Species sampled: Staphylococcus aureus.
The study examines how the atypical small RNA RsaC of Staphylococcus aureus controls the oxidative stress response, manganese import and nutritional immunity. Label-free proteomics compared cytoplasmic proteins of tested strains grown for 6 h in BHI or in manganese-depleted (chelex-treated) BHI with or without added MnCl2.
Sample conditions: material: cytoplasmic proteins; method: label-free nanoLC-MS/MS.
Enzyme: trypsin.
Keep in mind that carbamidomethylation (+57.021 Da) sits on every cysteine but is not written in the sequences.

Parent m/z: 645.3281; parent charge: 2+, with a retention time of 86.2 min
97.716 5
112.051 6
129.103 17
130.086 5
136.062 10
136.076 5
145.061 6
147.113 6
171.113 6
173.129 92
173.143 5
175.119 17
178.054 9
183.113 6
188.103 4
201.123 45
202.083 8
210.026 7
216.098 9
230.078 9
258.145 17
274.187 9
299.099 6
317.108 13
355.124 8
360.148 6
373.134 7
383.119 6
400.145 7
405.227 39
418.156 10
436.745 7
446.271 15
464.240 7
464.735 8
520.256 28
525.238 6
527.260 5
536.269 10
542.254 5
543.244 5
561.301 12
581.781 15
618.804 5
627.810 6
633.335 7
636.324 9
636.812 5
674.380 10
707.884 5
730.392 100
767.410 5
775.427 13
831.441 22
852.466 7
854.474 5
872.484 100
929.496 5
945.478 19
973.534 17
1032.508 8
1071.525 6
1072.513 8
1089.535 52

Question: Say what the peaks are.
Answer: [(175.12, "y1"), (274.19, "y2"), (405.23, "y3"), (520.26, "y4"), (633.34, "y5"), (730.39, "y6"), (831.44, "y7"), (945.48, "y8"), (1032.51, "y9"), (1089.54, "y10"), (201.12, "b2"), (258.15, "b3"), (464.24, "y8-H2O++"), (464.74, "y8-NH3++"), (1071.53, "y10-H2O"), (1072.51, "y10-NH3"), (536.27, "y10-H2O++"), (183.11, "b2-H2O"), (542.25, "b6-H2O"), (543.24, "b6-NH3"), (173.13, "a2"), (636.32, "prec-H2O++"), (636.81, "prec-NH3++"), (145.06, "GS internal"), (171.11, "LG internal"), (188.10, "NT-CO internal"), (202.08, "SN internal"), (216.10, "NT internal")]

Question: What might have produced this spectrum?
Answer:
#1 SLGSNTPIN[Deamidated]MVR	0.99

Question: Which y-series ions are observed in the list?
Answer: y1, y2, y3, y4, y5, y6, y7, y8, y9 and y10.

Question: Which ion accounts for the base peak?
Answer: m/z 730.392 corresponds to y6, i.e. the last 6 residues (PINMVR), charge 1+.